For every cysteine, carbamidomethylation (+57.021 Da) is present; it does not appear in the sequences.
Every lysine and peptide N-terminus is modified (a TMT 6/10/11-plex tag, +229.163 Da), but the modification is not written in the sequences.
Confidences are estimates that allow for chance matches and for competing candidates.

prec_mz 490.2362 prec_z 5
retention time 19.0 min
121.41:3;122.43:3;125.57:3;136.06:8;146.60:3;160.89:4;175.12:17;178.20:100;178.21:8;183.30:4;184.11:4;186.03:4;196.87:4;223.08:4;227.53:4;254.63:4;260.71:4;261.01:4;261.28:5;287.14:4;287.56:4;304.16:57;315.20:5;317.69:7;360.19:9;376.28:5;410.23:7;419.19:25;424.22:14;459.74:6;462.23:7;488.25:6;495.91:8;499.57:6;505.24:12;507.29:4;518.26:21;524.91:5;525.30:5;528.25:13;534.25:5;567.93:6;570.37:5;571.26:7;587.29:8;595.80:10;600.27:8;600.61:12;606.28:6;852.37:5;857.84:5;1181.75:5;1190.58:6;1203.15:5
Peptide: GHTHGQAGSQHGESESIVDER (0.99)
Mods: only the fixed ones
Elemental formula: C96[13C]4H156N33[15N]O38
Theoretical neutral mass: 2446.1424 Da
Precursor error: +0.9 ppm
Cleavages seen: 14 of 20
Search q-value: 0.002
Protein: Filaggrin-2 (FLG2, Q5D862)
Location: 1823-1843
Observed mass: 2446.145 Da
Stretches of unproven order: G1-T3, H4-G5, S9-Q10, H11-G12, E15-S16
What each peak is: 175.12 -> y1 | 287.14 -> y2-NH3 | 304.16 -> y2 | 360.19 -> b5++ | 419.19 -> y3 | 424.22 -> b6++ | 459.74 -> b7++ | 462.23 -> b12+++ | 488.25 -> b8++ | 505.24 -> b13+++ | 507.29 -> b3-H2O | 518.26 -> y4 | 525.30 -> b3 | 534.25 -> b14+++ | 595.80 -> b10++ | 606.28 -> b16+++ | 1190.58 -> b10

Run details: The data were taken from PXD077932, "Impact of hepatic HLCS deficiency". Sample: Mus musculus. Protein cleavage by trypsin. Spectra were recorded on Orbitrap Fusion Lumos using HCD fragmentation.